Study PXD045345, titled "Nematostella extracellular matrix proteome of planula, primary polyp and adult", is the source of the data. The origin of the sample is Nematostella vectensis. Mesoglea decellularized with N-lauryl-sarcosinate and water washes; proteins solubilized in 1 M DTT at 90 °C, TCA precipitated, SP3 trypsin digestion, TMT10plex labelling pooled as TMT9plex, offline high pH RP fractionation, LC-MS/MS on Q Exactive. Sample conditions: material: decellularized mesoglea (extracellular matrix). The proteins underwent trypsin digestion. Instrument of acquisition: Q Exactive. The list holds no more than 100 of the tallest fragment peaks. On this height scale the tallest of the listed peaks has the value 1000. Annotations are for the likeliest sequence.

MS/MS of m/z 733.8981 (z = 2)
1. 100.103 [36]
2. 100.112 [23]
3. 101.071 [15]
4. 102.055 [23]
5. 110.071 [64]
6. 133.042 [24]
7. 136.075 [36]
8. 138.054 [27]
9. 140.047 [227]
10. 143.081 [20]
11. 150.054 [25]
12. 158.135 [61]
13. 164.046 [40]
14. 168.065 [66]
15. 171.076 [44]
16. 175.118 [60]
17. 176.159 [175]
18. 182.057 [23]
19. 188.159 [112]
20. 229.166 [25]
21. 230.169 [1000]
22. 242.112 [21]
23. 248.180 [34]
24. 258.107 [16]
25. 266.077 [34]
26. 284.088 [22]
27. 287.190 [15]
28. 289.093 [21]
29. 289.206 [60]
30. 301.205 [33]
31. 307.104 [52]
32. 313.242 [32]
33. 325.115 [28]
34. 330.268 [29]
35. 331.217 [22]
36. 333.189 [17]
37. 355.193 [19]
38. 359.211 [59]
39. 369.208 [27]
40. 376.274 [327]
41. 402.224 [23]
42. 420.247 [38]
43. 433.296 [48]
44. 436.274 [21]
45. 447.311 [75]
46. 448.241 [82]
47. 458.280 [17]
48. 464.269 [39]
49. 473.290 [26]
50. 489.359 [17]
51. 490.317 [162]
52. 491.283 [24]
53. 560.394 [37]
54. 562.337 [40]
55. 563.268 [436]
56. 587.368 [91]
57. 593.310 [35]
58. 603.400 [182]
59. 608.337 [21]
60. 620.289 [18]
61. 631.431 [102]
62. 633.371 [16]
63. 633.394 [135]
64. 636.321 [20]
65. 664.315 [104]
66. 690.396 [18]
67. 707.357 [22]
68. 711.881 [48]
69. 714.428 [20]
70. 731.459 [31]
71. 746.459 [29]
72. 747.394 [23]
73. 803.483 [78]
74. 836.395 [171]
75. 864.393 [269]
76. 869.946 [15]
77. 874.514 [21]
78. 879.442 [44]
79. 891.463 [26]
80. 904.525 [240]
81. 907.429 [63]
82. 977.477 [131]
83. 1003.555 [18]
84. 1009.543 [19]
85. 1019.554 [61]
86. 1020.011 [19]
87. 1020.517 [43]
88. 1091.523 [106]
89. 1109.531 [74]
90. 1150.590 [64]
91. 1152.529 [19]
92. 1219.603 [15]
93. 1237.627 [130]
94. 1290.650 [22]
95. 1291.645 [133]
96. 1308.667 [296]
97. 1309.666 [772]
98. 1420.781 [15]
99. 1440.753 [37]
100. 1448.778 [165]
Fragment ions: 102.055 (Imm-E); 230.169 (whole tag); 289.206 (a1); 376.274 (y1); 420.247 (a2); 448.241 (b2); 473.290 (y2-NH3); 490.317 (y2); 563.268 (b3); 603.400 (y3); 636.321 (a4); 664.315 (b4); 714.428 (y4-H2O); 803.483 (y5); 836.395 (a6); 864.393 (b6); 904.525 (y6); 977.477 (b7); 1019.554 (y7); 1091.523 (b8); 1150.590 (y8)
Peptide call: [TMT6plex]-SMDTAELNK[TMT6plex]
Posterior probability: 99%
Share of listed intensity explained: 45%
Bond coverage: 7 of 8
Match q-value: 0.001
Source protein: C2H2-type domain-containing protein (NEMVEDRAFT_v1g241602, A7RYP1)
Residues: 80-88
Organism: Nematostella vectensis
Order not shown by the fragments: A5-E6